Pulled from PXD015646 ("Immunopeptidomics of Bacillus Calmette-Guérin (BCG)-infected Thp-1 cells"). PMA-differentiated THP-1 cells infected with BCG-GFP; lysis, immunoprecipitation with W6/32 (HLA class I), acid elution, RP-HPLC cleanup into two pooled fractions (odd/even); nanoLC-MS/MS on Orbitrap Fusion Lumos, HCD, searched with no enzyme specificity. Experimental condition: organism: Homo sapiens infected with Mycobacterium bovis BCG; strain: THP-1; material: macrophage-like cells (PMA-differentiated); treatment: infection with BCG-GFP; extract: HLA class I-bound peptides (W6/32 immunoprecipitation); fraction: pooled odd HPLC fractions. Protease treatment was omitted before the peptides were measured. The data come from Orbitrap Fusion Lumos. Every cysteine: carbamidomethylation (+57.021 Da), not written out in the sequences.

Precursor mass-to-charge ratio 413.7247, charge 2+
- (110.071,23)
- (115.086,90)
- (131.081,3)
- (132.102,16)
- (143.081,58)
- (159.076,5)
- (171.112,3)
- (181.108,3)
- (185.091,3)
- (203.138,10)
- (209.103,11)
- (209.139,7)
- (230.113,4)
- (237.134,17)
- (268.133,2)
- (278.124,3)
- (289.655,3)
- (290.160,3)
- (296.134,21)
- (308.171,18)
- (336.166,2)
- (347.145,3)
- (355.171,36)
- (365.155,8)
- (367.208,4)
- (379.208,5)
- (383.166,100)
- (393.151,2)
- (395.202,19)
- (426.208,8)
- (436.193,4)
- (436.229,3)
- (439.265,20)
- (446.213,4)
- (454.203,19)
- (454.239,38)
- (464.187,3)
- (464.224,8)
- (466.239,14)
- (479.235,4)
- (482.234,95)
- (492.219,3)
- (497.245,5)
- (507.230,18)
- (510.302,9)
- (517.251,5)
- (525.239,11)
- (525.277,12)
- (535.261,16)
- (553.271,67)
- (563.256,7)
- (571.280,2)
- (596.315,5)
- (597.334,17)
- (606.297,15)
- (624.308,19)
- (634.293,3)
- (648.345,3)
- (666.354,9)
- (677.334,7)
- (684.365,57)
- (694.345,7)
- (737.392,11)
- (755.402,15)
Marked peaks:
y1 +L	132.102
y2 +A	203.138
y4 +HV	439.265
y5 +A	510.302
y6 +S	597.334
y7 +S	684.365
y8 +A	755.402
b2 +AA	143.081
b3 +S	230.113
b6 +SAH	525.239
b7 +V	624.308
y7-H2O	666.354
y8-H2O	737.392
b6-H2O	507.230
b7-H2O	606.297
b8-H2O	677.334
a2	115.086
a6	497.245
a7	596.315
internal SAH-H2O	278.124
internal SAH	296.134
internal AHV	308.171
internal AHVA	379.208
internal SSAH	383.166
internal SAHV	395.202
imm(H)	110.071
Possible identities:
- AASSAHVAL	high
Mods: none | Elemental formula: C35H59N11O12 | Theoretical neutral mass: 825.4345 Da | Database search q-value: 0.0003 | From protein: Sharpin (SHARPIN, Q9H0F6) | Position in protein: 234-242 | Measured neutral mass: 825.435 Da | Order not fixed by the main ion series: none